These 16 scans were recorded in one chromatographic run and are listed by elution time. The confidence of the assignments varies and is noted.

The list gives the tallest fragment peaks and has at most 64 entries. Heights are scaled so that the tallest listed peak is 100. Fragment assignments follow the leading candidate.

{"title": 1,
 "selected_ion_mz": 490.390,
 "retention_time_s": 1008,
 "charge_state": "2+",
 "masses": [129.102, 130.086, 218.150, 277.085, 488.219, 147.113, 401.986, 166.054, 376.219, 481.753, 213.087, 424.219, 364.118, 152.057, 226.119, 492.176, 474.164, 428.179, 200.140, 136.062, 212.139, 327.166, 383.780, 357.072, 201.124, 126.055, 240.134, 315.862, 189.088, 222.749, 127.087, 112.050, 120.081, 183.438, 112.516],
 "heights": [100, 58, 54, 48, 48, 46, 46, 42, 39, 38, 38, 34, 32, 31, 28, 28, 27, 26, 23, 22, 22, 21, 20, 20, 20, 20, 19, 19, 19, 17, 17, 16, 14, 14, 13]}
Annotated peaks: nothing assigned
Proposed peptides: unidentified

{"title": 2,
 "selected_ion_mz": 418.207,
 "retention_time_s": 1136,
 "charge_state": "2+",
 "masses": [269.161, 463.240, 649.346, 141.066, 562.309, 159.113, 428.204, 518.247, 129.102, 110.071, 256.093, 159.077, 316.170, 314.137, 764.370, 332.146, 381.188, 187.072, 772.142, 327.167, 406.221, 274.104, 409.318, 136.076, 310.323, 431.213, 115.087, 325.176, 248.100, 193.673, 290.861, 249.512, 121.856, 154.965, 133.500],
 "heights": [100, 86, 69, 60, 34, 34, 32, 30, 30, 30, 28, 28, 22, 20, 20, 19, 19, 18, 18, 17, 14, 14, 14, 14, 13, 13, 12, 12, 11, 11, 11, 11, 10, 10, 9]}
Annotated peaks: {"immonium H": 110.071, "a2": 159.077, "b2": 187.072, "b3-H2O": 256.093, "y2": 269.161, "b3": 274.104, "y6-H2O^2": 316.170, "y6^2": 325.176, "internal GHH": 332.146, "internal SVGH": 381.188, "y3": 406.221, "internal VGHH": 431.213, "y4": 463.240, "y5": 562.309, "y6": 649.346, "y7": 764.370}
Proposed peptides:
#1 ADSVGHHL | 0.98
Modified residues: none | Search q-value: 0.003 | Order not fixed by the main ion series: H7-L8

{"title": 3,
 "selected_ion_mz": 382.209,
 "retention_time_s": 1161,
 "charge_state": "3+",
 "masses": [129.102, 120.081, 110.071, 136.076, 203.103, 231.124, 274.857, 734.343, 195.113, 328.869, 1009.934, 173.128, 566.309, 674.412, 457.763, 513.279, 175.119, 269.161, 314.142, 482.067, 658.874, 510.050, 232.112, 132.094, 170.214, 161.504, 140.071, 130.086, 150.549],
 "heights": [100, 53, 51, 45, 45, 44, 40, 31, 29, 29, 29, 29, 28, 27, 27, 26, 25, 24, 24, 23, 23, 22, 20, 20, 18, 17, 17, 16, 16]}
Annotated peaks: nothing assigned
Proposed peptides: unknown

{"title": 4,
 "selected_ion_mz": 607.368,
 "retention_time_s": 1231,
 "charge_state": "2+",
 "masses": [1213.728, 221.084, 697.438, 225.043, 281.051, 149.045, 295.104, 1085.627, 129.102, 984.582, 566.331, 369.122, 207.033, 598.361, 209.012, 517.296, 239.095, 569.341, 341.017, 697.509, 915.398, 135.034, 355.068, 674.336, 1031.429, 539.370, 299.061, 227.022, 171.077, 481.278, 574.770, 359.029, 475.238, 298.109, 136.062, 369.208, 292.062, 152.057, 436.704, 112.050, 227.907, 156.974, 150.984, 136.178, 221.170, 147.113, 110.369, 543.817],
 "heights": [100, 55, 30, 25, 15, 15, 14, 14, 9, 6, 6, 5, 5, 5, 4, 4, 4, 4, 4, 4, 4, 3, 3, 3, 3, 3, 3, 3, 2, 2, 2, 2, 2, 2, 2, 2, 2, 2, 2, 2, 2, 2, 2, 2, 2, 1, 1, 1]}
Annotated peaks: nothing assigned
Proposed peptides: not identified

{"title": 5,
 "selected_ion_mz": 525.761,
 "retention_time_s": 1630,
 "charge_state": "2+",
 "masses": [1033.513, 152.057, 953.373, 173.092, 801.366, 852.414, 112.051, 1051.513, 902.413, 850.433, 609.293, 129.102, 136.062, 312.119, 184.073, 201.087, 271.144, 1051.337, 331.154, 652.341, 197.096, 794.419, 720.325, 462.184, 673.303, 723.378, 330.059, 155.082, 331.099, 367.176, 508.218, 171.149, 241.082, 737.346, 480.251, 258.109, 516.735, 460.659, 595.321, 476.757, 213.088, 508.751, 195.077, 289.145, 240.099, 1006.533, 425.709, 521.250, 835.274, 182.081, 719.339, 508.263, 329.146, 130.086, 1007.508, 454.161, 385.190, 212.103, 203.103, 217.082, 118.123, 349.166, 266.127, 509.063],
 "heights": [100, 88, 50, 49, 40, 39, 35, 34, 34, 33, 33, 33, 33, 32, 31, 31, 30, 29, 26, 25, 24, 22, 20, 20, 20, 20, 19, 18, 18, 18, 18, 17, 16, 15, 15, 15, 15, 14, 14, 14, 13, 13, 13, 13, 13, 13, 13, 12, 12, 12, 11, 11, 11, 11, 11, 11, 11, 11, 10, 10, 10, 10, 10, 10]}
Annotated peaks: {"a2": 173.092, "b2": 201.087, "y4": 480.251, "y5": 609.293, "y6-H2O": 719.339, "y6-NH3": 720.325, "y6": 737.346, "y7": 850.433}
Proposed peptides:
#1 AELQEKVSM(ox) | 0.85
Modified residues: oxidation on M9 | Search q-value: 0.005 | Order not fixed by the main ion series: A1-E2, K6-M9
Another precursor seems to contribute: QEAAGPHQTL [z=2] - b2 258.109, b3 329.146, y5 595.321, y6 652.341, y7 723.378, y8 794.419

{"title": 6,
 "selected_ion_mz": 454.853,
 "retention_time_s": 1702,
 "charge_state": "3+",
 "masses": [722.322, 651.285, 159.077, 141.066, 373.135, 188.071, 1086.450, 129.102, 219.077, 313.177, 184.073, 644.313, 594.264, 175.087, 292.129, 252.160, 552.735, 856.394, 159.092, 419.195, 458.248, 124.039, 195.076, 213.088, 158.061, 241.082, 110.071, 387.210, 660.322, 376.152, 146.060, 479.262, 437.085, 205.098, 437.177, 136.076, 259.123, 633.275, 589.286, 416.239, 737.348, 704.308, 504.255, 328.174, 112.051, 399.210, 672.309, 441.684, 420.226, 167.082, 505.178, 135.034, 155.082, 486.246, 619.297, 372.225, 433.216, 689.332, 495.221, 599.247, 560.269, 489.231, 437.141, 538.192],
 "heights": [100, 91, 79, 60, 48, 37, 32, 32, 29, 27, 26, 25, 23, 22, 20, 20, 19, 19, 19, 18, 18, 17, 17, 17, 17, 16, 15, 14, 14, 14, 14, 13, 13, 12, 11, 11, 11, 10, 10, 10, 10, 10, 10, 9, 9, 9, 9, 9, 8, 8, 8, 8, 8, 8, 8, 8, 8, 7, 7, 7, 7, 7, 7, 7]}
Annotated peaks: {"immonium H": 110.071, "immonium W": 159.092, "y1": 205.098, "b2-H2O": 241.082, "y2": 292.129, "y3": 420.226, "y8^2": 495.221, "y9^2": 552.735, "y6": 737.348, "y7-H2O": 856.394, "y9-H2O": 1086.450}
Proposed peptides:
#1 EEDDHTSEKSW | 0.90
Modified residues: none | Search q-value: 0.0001 | Order not fixed by the main ion series: D4-H5, T6-E8

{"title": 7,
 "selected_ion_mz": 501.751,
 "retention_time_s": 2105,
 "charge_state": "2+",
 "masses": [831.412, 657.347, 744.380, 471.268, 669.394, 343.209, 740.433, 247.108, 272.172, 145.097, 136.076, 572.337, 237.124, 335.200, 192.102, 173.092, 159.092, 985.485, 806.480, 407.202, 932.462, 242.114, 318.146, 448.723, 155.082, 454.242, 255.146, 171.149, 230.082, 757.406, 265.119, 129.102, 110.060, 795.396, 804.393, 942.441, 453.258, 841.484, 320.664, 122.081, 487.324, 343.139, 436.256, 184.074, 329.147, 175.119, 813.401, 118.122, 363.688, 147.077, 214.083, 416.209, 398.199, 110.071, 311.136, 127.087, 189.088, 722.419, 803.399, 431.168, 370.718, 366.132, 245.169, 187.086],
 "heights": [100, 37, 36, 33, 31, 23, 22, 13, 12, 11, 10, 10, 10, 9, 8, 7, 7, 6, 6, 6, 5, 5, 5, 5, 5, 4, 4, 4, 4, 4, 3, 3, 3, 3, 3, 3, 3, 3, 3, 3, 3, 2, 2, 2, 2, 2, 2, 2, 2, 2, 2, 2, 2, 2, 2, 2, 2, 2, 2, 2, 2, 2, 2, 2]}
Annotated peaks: nothing assigned
Proposed peptides: not identified

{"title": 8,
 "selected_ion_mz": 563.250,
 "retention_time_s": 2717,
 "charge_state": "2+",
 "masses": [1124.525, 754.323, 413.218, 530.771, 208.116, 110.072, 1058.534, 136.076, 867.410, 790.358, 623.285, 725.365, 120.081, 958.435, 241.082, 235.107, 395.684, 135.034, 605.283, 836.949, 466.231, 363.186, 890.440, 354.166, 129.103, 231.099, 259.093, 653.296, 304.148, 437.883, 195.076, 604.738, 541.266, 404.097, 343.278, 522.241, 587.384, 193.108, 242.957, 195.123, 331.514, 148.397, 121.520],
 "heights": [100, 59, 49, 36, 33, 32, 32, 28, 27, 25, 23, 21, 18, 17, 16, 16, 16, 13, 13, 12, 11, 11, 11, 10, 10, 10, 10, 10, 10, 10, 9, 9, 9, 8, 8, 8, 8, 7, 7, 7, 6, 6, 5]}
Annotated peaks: {"a2": 231.099, "b2-H2O": 241.082, "b2": 259.093, "b3-H2O": 354.166, "y4": 522.241, "y5": 623.285, "y6": 754.323, "y7": 867.410, "b8-H2O": 958.435}
Proposed peptides:
#1 EEIMTRSEM | 0.95
Modified residues: none | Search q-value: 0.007 | Order not fixed by the main ion series: R6-M9

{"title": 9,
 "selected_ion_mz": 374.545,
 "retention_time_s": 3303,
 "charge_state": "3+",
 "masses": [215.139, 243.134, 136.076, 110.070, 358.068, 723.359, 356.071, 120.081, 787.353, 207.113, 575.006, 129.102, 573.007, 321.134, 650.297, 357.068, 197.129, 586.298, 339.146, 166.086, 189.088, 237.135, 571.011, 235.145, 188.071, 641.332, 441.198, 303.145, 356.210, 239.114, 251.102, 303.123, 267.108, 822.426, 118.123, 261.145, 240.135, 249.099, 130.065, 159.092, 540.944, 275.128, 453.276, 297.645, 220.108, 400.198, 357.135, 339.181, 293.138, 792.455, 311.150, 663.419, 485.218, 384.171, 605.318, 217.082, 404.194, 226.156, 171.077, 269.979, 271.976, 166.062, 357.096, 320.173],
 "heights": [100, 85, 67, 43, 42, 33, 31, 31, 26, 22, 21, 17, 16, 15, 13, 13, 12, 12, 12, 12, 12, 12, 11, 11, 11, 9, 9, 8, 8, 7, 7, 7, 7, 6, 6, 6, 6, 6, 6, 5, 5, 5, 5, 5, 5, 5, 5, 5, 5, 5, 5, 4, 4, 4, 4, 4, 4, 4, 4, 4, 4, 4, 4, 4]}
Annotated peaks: {"immonium F": 120.081, "y1": 166.086, "a2": 189.088, "b2": 217.082, "b4-H2O": 441.198, "y7^2": 453.276, "y5": 663.419, "y6": 792.455}
Proposed peptides:
#1 SELEKIQKF | 0.70

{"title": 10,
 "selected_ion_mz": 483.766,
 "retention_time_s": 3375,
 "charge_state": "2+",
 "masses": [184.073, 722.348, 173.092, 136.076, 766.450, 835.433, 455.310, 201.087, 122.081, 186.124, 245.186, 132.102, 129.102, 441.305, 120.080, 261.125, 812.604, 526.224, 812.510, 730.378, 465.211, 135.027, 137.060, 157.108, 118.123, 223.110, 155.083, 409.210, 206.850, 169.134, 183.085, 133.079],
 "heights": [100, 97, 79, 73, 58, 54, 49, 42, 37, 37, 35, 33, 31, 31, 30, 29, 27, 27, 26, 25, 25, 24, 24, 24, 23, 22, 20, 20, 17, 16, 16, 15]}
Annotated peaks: {"y1": 132.102, "a2": 173.092, "b2": 201.087, "y2": 245.186, "b8-H2O^2": 409.210, "y4": 441.305, "b5": 526.224, "b7": 722.348, "y7": 766.450, "b8": 835.433}
Proposed peptides:
#1 AETSHPVLL | 0.85
Modified residues: none | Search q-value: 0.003 | Order not fixed by the main ion series: A1-E2, T3-H5, P6-V7

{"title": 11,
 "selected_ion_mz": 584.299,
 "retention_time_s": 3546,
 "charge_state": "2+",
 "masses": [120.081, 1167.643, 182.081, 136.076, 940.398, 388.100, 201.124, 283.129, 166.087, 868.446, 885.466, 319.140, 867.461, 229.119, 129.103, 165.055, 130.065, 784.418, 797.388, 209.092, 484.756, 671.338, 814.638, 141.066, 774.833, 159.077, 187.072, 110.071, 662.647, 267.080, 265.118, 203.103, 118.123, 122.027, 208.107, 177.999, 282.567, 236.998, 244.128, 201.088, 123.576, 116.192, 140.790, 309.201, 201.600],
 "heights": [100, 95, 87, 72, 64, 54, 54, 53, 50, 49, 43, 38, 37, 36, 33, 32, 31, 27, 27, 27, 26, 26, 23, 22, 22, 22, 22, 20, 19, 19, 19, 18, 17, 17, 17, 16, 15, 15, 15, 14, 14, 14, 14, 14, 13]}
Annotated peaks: {"immonium Y": 136.076, "a2": 159.077, "y1": 182.081, "b2": 187.072, "y2-H2O": 265.118, "y2": 283.129, "b9-H2O^2": 484.756, "b6": 671.338, "b7": 784.418, "b8-H2O": 867.461, "y7": 868.446, "b8": 885.466}
Proposed peptides:
#1 GELDKQLTTY | 0.98
Modified residues: none | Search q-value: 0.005 | Order not fixed by the main ion series: G1-E2, D4-Q6

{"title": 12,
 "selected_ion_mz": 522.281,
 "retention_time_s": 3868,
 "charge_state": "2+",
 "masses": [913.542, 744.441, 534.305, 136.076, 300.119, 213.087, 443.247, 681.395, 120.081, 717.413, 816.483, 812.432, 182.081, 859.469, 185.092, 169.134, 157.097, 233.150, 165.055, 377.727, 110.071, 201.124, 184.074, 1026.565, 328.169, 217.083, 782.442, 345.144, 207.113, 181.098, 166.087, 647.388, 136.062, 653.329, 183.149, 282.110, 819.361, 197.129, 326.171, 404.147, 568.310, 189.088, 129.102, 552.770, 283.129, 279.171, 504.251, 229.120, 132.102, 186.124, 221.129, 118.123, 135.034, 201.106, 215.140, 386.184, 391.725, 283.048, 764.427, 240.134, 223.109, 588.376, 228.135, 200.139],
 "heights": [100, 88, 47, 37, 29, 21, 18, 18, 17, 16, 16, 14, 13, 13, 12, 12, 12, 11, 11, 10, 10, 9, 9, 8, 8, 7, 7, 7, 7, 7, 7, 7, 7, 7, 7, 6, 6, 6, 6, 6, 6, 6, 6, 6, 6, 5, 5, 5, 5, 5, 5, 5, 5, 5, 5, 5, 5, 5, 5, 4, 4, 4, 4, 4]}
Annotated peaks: {"immonium Y": 136.076, "a2": 157.097, "y1": 182.081, "b2": 185.092, "b3-H2O": 282.110, "b3": 300.119, "internal DPL": 326.171, "y4": 534.305, "y5": 647.388, "y6": 744.441, "y7": 859.469}
Proposed peptides:
#1 SPDPLPVRY | 0.95
Modified residues: none | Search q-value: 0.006 | Order not fixed by the main ion series: S1-P2, P6-R8
Another precursor seems to contribute: MPVEKNITL [z=2] - y1 132.102, y2 233.150, b3 328.169, y5 588.376, y6 717.413, b7 812.432, y7 816.483, y8 913.542

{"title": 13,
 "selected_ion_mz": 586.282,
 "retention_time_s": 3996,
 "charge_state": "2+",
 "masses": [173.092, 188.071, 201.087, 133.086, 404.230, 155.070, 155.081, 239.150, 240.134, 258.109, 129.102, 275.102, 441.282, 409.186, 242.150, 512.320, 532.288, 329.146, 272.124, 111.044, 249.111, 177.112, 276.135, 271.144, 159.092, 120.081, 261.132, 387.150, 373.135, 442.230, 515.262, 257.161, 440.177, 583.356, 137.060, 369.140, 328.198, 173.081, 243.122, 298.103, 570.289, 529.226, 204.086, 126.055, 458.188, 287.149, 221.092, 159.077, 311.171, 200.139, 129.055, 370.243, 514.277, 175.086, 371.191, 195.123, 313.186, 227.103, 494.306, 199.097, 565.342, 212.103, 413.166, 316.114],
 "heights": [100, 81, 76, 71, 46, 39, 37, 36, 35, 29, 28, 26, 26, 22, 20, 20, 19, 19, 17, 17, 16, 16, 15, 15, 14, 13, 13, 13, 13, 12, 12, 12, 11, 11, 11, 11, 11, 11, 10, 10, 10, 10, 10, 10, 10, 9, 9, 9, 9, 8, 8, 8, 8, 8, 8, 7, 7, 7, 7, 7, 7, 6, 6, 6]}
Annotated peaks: nothing assigned
Proposed peptides: no peptide assigned

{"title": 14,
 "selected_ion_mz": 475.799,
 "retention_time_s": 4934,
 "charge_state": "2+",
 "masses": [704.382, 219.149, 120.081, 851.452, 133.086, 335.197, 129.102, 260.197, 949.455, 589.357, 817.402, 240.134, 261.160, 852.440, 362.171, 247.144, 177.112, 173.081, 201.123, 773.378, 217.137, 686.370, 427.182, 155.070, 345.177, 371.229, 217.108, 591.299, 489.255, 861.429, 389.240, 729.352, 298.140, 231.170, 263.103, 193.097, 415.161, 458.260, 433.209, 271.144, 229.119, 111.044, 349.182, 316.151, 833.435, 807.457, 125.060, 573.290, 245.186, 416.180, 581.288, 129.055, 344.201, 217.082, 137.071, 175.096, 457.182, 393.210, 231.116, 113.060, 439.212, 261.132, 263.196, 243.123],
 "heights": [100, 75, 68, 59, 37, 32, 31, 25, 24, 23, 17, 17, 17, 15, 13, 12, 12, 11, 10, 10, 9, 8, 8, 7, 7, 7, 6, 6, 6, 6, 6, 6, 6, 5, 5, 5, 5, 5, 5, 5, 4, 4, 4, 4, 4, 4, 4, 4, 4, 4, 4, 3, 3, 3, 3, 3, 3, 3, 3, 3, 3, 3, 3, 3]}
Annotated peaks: nothing assigned
Proposed peptides: no reliable match

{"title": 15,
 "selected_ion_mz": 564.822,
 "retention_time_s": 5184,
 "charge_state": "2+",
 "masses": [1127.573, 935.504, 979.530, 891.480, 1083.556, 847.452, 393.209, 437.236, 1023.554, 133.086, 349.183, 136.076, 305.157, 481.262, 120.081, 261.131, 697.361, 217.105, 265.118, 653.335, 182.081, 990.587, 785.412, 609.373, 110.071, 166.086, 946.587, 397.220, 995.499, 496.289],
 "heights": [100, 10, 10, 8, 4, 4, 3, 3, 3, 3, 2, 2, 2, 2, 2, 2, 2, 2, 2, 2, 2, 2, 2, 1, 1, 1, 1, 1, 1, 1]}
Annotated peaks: nothing assigned
Proposed peptides: unknown

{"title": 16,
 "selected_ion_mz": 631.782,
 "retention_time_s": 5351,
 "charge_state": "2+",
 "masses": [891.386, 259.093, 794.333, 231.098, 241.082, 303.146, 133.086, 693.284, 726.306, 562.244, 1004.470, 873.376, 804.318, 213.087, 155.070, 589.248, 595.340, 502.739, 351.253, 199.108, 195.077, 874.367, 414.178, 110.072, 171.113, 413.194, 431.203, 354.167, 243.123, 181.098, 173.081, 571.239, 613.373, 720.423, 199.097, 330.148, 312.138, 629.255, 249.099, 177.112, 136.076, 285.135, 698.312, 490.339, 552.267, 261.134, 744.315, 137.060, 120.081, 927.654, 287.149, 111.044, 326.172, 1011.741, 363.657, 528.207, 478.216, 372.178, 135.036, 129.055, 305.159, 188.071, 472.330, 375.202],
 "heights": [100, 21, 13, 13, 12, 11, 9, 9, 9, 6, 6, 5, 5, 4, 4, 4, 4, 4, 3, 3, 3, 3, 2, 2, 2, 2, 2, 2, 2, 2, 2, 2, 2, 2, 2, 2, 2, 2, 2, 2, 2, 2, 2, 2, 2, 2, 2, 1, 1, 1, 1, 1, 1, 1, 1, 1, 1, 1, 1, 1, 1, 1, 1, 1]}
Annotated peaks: {"immonium H": 110.072, "immonium F": 120.081, "internal PT-CO": 171.113, "internal PT-H2O": 181.098, "internal PT": 199.108, "a2": 231.098, "b2-H2O": 241.082, "b2": 259.093, "y2-H2O": 285.135, "y2": 303.146, "internal PTM-H2O": 312.138, "internal PTM": 330.148, "b3-H2O": 354.167, "b3": 372.178, "y3-H2O": 413.194, "y3-NH3": 414.178, "y3": 431.203, "y8^2": 502.739, "internal MMQH": 528.207, "b5-H2O": 552.267, "y4": 562.244, "internal PTMMQ": 589.248, "y5": 693.284, "internal PTMMQH": 726.306, "y6": 794.333, "y7-H2O": 873.376, "y7-NH3": 874.367, "y7": 891.386, "y8": 1004.470}
Proposed peptides:
#1 EELPTMMQHF | 0.99
Modified residues: none | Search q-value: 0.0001 | Order not fixed by the main ion series: H9-F10

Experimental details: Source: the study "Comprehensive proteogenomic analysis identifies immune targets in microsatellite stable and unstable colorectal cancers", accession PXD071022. organism=Homo sapiens. Conditions of this sample: material: primary tumor tissue (sigmoid colon); clinical group: colon adenocarcinoma; extract: HLA class I peptides (W6/32 immunoprecipitation). The peptides under study were measured in the absence of a protease digestion step. MS used: Orbitrap Ascend.